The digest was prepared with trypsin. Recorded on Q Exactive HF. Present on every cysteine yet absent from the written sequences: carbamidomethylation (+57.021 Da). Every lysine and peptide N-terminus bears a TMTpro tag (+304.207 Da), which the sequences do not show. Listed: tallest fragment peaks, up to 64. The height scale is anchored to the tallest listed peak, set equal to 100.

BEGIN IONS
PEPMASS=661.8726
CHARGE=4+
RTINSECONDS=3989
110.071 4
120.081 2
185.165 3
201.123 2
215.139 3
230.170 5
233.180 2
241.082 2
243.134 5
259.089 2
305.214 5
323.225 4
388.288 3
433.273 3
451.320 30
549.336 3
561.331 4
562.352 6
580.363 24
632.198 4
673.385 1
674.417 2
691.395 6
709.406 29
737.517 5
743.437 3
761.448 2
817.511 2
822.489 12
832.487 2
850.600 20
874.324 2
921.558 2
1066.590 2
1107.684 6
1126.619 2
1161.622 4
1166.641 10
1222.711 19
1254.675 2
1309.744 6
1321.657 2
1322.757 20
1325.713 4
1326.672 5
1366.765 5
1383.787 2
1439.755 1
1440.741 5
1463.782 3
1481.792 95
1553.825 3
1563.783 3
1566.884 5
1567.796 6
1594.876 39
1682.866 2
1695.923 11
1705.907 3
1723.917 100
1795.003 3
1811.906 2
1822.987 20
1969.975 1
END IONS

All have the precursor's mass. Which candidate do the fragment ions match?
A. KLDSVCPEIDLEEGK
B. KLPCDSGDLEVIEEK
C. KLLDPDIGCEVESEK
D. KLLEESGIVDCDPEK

(B)

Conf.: confident
Labelled peaks: {"215.14": "internal LE-CO", "243.13": "internal LE", "305.21": "intact tag", "451.32": "y1", "562.35": "y2-H2O", "580.36": "y2", "632.20": "internal PCDSGD", "691.40": "y3-H2O", "709.41": "y3", "737.52": "b1", "822.49": "y4", "850.60": "b2", "921.56": "y5", "1107.68": "b4", "1222.71": "b5", "1309.74": "b6", "1366.77": "b7", "1463.78": "b8-H2O", "1481.79": "b8", "1566.88": "a9", "1594.88": "b9", "1695.92": "a10", "1705.91": "b10-H2O", "1723.92": "b10", "1795.00": "a11", "1822.99": "b11"}